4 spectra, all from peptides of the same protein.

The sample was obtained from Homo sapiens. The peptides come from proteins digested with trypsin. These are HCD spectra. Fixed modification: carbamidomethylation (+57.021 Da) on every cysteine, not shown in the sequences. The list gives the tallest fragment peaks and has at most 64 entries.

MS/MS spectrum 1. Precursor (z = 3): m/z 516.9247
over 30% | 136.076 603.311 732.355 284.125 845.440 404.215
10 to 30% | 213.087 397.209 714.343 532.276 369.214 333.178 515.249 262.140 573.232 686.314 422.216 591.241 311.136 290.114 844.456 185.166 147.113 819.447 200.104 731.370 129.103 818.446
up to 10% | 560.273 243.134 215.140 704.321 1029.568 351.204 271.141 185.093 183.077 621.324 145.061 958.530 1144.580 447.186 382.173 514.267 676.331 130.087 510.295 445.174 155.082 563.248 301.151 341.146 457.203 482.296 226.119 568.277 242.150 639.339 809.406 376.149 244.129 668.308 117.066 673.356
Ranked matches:
1. GSYPDAILQ[+0.9840]AQAADK: 0.99
Assigned peaks:
* 117.066 = a2
* 129.103 = y1-H2O
* 130.087 = y1-NH3
* 136.076 = Y immonium
* 145.061 = b2
* 147.113 = y1
* 185.093 = int. PD-CO
* 200.104 = int. AQ
* 213.087 = int. PD
* 215.140 = int. LQ[+0.9840]-CO
* 243.134 = int. LQ[+0.9840]
* 244.129 = y2-H2O
* 262.140 = y2
* 271.141 = int. AQA
* 284.125 = int. PDA
* 290.114 = b3-H2O
* 333.178 = y3
* 376.149 = int. YPD
* 397.209 = int. PDAI
* 404.215 = y4
* 447.186 = int. YPDA
* 510.295 = int. PDAIL
* 514.267 = y5-H2O
* 515.249 = y5-NH3
* 532.276 = y5
* 563.248 = a6
* 573.232 = b6-H2O
* 591.241 = b6
* 603.311 = y6
* 621.324 = y12^2
* 639.339 = int. PDAILQ[+0.9840]
* 676.331 = a7
* 686.314 = b7-H2O
* 704.321 = b7
* 714.343 = y7-H2O
* 732.355 = y7
* 845.440 = y8
* 958.530 = y9
* 1029.568 = y10
* 1144.580 = y11

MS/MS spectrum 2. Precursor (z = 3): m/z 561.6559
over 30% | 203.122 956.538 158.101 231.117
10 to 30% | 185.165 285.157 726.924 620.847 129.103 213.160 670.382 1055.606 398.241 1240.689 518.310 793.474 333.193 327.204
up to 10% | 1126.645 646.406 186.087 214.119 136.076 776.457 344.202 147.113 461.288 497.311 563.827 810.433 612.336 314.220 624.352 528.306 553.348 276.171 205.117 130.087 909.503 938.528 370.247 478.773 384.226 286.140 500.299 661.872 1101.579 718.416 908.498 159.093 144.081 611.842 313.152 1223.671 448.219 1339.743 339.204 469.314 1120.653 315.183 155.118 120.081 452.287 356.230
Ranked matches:
1. MVLVNAVYFKGKWK: 0.99
Assigned peaks:
* 120.081 = F immonium
* 129.103 = y1-H2O
* 130.087 = y1-NH3
* 136.076 = Y immonium
* 147.113 = y1
* 159.093 = W immonium
* 185.165 = int. VL-CO
* 186.087 = int. NA
* 203.122 = a2
* 213.160 = int. VL
* 214.119 = int. VN
* 231.117 = b2
* 276.171 = int. FK
* 285.157 = int. VNA
* 314.220 = int. KGK
* 315.183 = y2-H2O
* 327.204 = int. LVN
* 333.193 = y2
* 344.202 = b3
* 384.226 = int. VNAV
* 398.241 = int. LVNA
* 448.219 = int. NAVY
* 461.288 = y3
* 478.773 = y7^2
* 500.299 = y4-H2O
* 518.310 = y4
* 528.306 = y8^2
* 563.827 = y9^2
* 611.842 = b11^2
* 612.336 = y10-NH3^2
* 620.847 = y10^2
* 646.406 = y5
* 661.872 = y11-NH3^2
* 670.382 = y11^2
* 718.416 = y12-NH3^2
* 726.924 = y12^2
* 776.457 = y13^2
* 793.474 = y6
* 956.538 = y7
* 1055.606 = y8
* 1126.645 = y9
* 1223.671 = y10-NH3
* 1240.689 = y10

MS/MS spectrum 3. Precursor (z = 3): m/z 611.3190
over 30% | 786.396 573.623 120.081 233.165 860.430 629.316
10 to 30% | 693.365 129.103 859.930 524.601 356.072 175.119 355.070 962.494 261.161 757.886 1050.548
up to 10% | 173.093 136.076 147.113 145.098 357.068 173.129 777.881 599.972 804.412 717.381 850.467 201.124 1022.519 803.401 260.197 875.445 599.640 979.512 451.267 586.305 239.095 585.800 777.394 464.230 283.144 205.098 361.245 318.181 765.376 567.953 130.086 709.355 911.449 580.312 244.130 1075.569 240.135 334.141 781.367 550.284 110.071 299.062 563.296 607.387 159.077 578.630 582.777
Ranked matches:
1. LFGEKSASFREEYIR: 0.99
Assigned peaks:
* 120.081 = F immonium
* 136.076 = Y immonium
* 159.077 = int. SA
* 175.119 = y1
* 205.098 = int. FG
* 233.165 = a2
* 261.161 = b2
* 318.181 = b3
* 334.141 = int. FGE
* 451.267 = y3
* 524.601 = y13^3
* 550.284 = y8^2
* 573.623 = y14^3
* 580.312 = y4
* 585.800 = y9^2
* 586.305 = y9^2 isotope
* 629.316 = y10^2
* 693.365 = y11^2
* 709.355 = y5
* 757.886 = y12^2
* 777.394 = y13-H2O^2
* 777.881 = y13-NH3^2
* 786.396 = y13^2
* 803.401 = b8-NH3
* 859.930 = y14^2
* 860.430 = y14^2 isotope

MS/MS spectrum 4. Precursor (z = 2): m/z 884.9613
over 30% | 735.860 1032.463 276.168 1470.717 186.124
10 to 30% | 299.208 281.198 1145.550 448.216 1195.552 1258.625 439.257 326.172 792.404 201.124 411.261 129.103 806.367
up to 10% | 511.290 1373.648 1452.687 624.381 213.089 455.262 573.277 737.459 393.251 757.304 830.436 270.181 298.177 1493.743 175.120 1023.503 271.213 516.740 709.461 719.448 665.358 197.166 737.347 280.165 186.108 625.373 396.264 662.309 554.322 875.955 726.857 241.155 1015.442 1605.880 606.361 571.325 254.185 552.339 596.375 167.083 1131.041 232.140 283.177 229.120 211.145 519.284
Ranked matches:
1. GKIPN[+0.9840]LLPEGSVDGDTR: 0.99
Assigned peaks:
* 175.120 = y1
* 186.124 = b2
* 201.124 = int. N[+0.9840]L-CO
* 211.145 = int. IP
* 213.089 = int. PN[+0.9840]
* 229.120 = int. N[+0.9840]L
* 271.213 = a3
* 276.168 = y2
* 281.198 = b3-H2O
* 299.208 = b3
* 326.172 = int. IPN[+0.9840]
* 396.264 = b4
* 439.257 = int. IPN[+0.9840]L
* 448.216 = y4
* 511.290 = b5
* 516.740 = y10^2
* 573.277 = y11^2
* 596.375 = a6
* 606.361 = b6-H2O
* 624.381 = b6
* 662.309 = y6
* 709.461 = a7
* 719.448 = b7-H2O
* 726.857 = y14-H2O^2
* 735.860 = y14^2
* 737.459 = b7
* 792.404 = y15^2
* 806.367 = y8
* 875.955 = p-H2O^2
* 1015.442 = y10-NH3
* 1032.463 = y10
* 1145.550 = y11
* 1258.625 = y12
* 1373.648 = y13
* 1452.687 = y14-H2O
* 1470.717 = y14
* 1493.743 = b15

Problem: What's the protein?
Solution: Plasminogen activator inhibitor 2 (SERPINB2, P05120).

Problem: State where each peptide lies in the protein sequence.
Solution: GSYPDAILQAQAADK (88-102), LFGEKSASFREEYIR (129-143), GKIPNLLPEGSVDGDTR (179-195), MVLVNAVYFKGKWK (196-209).

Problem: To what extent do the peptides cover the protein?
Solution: 61 of 415 residues; coverage 15%.